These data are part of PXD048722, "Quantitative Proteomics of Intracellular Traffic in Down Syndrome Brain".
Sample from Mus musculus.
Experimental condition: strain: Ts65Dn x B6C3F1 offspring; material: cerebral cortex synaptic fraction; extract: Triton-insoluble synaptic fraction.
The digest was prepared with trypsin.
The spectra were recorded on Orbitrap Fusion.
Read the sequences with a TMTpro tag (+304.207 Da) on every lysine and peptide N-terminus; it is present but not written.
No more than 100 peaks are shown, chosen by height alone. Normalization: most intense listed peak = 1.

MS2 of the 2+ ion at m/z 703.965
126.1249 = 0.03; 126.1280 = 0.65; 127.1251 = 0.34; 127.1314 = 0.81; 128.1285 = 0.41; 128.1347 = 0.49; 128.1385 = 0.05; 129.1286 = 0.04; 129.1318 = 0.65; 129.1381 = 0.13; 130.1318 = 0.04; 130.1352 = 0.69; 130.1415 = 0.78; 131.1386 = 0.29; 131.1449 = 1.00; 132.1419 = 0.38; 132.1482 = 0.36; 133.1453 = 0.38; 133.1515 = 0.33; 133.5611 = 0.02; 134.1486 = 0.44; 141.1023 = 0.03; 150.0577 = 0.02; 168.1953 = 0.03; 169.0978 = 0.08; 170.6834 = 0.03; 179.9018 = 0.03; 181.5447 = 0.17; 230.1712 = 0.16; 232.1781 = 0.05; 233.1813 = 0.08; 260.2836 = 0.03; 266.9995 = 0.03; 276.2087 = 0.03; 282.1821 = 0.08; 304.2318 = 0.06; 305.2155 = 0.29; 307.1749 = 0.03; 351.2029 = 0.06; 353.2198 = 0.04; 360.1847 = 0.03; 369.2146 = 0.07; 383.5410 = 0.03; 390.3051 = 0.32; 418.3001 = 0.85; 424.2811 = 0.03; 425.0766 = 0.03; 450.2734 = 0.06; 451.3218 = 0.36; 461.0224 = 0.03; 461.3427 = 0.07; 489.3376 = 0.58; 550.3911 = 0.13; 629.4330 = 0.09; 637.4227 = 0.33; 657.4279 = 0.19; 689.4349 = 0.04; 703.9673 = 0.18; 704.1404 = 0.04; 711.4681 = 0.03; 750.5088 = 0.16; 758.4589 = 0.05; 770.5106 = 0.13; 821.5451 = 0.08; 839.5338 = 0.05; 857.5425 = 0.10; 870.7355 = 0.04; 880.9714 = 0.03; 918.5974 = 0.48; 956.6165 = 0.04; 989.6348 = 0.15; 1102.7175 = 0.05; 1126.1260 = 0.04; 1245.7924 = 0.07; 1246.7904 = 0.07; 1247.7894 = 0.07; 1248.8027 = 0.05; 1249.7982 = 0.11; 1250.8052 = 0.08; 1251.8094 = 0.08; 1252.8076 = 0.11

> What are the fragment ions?
451.32 y1, 550.39 y2, 637.42 y3, 750.51 y4, 821.55 y5, 918.60 y6, 989.63 y7, 418.30 b1, 489.34 b2, 657.43 b4, 770.51 b5, 857.54 b6, 956.62 b7, 839.53 b6-H2O, 390.31 a1, 461.34 a2, 629.43 a4, 703.97 p(2+), 141.10 int(AP-CO), 169.10 int(AP), 282.18 int(PAL), 353.22 int(APAL), 369.21 int(PALS), 305.22 tag ion, 126.12 reporter, 126.13 reporter, 127.13 reporter, 127.13 reporter, 128.13 reporter, 128.13 reporter, 128.14 reporter, 129.13 reporter, 129.13 reporter, 129.14 reporter, 130.13 reporter, 130.14 reporter, 130.14 reporter, 131.14 reporter, 131.14 reporter, 132.14 reporter, 132.15 reporter, 133.15 reporter, 133.15 reporter, 134.15 reporter

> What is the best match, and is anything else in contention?
LAPALSVK
Confidence: confident

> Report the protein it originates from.
Transaldolase (Taldo1, Q93092), residues 270 to 277.

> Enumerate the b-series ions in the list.
b1, b2, b4, b5, b6 and b7.

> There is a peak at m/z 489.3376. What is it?
m/z 489.3376 represents b2, namely the first 2 residues (LA), charge 1+.

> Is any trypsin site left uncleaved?
No missed sites.